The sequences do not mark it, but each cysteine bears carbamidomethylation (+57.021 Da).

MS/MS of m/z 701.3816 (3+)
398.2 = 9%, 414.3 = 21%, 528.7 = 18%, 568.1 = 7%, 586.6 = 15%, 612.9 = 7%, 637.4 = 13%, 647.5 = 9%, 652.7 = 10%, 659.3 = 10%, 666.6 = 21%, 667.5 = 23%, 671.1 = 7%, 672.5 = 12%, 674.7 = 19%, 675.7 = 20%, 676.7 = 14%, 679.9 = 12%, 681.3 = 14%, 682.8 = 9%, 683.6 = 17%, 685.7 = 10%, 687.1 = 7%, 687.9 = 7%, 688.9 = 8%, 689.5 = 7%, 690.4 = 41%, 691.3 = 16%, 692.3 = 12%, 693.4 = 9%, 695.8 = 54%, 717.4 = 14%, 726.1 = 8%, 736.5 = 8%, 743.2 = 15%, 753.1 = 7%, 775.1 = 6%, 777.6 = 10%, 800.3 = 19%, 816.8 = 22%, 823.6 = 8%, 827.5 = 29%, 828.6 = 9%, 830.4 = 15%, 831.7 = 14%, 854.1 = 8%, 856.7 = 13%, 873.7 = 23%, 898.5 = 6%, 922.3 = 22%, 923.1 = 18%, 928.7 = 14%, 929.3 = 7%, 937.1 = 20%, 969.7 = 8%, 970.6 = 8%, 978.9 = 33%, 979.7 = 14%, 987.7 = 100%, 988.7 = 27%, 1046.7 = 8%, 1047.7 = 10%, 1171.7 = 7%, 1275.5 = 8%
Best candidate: KTQLFVITDSAAHGELMLK
Confidence: very high
Mods: none
Calculated monoisotopic mass: 2101.1242 Da
Backbone bonds with an ion: 15 of 18
Precursor neutral mass: 2101.123 Da
Matched peaks:
y6: 690.4
y7: 827.5
y7²⁺: 414.3
y8: 898.5
y10²⁺: 528.7
y11: 1171.7
y11²⁺: 586.6
y14²⁺: 743.2
y15²⁺: 816.8
y17²⁺: 937.1
y18²⁺: 987.7
b6: 717.4
b7: 830.4
b9: 1046.7
b12: 1275.5
b15²⁺: 800.3
b16²⁺: 856.7
b17²⁺: 922.3
b18²⁺: 978.9
a6: 689.5
prec-H2O³⁺: 695.8
y6 iso1: 691.3
y7 iso1: 828.6

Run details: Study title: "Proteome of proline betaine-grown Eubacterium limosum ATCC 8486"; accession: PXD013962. Species sampled: Eubacterium limosum. Anaerobic cultures harvested at OD600 0.45; cryogrinding, RIPA and urea/thiourea lysis, TCA precipitation, trypsin digestion; 2D LC (high-pH C18, 8 fractions, then low-pH C18) on Orbitrap Fusion with CID/ETD ion-trap MS2. The sample: strain: ATCC 8486; material: cells; medium: defined medium with 50 mM proline betaine; treatment: growth substrate proline betaine. Digest: trypsin. Spectrometer: Orbitrap Fusion. Expect fragment mass errors of up to 0.5 m/z.